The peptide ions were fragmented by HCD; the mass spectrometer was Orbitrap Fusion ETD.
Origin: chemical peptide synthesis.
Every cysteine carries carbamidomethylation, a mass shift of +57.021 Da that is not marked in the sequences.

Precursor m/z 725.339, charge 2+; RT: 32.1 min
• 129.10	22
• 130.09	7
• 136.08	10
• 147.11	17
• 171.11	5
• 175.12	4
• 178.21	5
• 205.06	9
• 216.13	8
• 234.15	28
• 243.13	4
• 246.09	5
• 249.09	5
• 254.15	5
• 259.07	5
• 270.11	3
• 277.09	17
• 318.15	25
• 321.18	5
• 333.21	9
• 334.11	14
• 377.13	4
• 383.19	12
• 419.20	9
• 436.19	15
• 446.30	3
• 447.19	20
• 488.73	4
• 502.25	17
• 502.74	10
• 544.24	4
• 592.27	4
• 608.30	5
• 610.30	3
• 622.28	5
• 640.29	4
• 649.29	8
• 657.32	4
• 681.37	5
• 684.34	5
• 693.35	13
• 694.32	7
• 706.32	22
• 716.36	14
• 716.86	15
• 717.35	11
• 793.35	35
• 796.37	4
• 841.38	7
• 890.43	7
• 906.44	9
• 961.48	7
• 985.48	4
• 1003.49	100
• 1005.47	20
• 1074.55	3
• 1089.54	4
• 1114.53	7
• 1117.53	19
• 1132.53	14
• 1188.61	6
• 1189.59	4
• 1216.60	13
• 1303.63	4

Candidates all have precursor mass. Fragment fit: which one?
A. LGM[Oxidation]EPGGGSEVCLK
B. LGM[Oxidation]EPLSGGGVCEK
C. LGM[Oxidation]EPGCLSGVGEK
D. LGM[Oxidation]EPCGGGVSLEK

LGM[Oxidation]EPLSGGGVCEK, choice B.

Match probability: 99%
Ions assigned:
129.10  y1-H2O
130.09  y1-NH3
147.11  y1
171.11  b2
205.06  internal-GM[Oxidation]
249.09  internal-M[Oxidation]E-CO
254.15  b3-CH4SO
259.07  internal-M[Oxidation]E-H2O
277.09  internal-M[Oxidation]E
318.15  b3
334.11  internal-GM[Oxidation]E
383.19  b4-CH4SO
419.20  a4
436.19  y3
447.19  b4
502.25  y10++
502.74  y10++ M+1
544.24  b5
592.27  y5
640.29  y12++
649.29  y6
657.32  b6
693.35  prec-CH4SO++
706.32  y7
793.35  y8
906.44  y9
985.48  y10-H2O
1003.49  y10
1114.53  y11-H2O
1132.53  y11
Likely interfering peptide: MNMLAGPQPYGGSK (2+), giving y2 234.15, b2 246.09, b3 377.13, y6 608.30, y9 890.43, y10 961.48, y11 1074.55